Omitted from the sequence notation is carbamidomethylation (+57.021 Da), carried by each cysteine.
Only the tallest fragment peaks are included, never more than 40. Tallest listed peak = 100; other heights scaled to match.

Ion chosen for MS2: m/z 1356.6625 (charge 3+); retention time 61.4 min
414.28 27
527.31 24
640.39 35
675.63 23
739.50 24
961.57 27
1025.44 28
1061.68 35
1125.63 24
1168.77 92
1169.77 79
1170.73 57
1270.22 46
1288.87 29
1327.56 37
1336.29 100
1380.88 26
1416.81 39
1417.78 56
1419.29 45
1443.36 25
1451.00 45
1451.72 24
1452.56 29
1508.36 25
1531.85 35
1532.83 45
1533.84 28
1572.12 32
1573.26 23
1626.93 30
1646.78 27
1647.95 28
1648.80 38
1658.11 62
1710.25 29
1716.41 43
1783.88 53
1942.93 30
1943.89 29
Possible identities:
1) SVQVLIDGDKLPITYGAQDISAHDDGAYTGEVSGTM(+15.99)LSK, probability 90%
Mods: oxidation on M36; Calculated monoisotopic mass: 4066.9681 Da; Explained intensity: 37%; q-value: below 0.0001; Protein: Triosephosphate isomerase (tpiA, U1GGV1); Location: 54-92; Organism: Cutibacterium granulosum; Stretches of unproven order: S1-V4, D7-L11, P12-A22, G26-Y28, T29-V32, S33-K39
Peak identities: b4 414.28 | b5 527.31 | b6 640.39 | y7 739.50 | y11 1125.63 | b11 1168.77 | b11 isotope 1169.77 | y12 or y37-H2O³⁺ 1288.87 | y14 1416.81 | y28²⁺ 1451.00 | y15 1531.85 | y16 1646.78 | y16 isotope 1647.95 | y17 1783.88

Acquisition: Taxon: Cutibacterium granulosum DSM 20700. Enzyme used for proteolysis: trypsin. Recorded with CID fragmentation (instrument: Orbitrap Fusion Lumos). Expect fragment mass errors of up to 0.5 m/z.